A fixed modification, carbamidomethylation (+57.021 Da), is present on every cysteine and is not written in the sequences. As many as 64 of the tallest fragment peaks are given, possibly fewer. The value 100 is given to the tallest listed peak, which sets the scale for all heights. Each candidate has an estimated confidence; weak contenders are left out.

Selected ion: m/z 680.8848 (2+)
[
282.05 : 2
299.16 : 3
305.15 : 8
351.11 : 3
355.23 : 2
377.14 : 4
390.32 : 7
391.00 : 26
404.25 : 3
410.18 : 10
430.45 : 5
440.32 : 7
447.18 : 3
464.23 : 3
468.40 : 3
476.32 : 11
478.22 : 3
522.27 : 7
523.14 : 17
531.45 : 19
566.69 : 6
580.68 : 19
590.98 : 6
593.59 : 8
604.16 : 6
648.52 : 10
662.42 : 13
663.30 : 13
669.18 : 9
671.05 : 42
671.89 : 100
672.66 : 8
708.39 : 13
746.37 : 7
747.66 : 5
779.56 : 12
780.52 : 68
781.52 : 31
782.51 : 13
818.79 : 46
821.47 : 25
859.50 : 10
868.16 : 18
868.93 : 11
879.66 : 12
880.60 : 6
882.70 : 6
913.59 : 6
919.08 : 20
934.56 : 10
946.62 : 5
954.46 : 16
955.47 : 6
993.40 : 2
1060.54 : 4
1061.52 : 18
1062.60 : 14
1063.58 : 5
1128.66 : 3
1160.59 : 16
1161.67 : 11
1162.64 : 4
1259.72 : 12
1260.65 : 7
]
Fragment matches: [(282.05, "b3-17"), (299.16, "b3"), (351.11, "y3"), (410.18, "b4-17"), (464.23, "y4"), (522.27, "b5-18"), (523.14, "b5-17 or y9-18(2+)"), (593.59, "y5"), (671.89, "precursor-18(2+)"), (708.39, "y6"), (821.47, "y7"), (934.56, "y8"), (993.40, "b9-17")]
Suggested sequence: QAVQILDELAEK(+4) (confidence 99%)
Modifications: a SILAC label on K12 | Monoisotopic mass: 1359.7548 Da | Precursor mass error: +0.2 ppm | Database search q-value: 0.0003 | Source protein: Endophilin-A2 (SH3GL1, Q99961) | Neutral mass: 1359.755 Da

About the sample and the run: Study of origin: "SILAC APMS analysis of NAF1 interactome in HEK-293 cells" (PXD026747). Sample from Homo sapiens. Sample details: strain: Flp-In T-REx 293; material: cells; time: 3 h induction. The peptides result from digestion with trypsin. Acquired on LTQ Orbitrap Elite. Fragment tolerance: 0.5 m/z.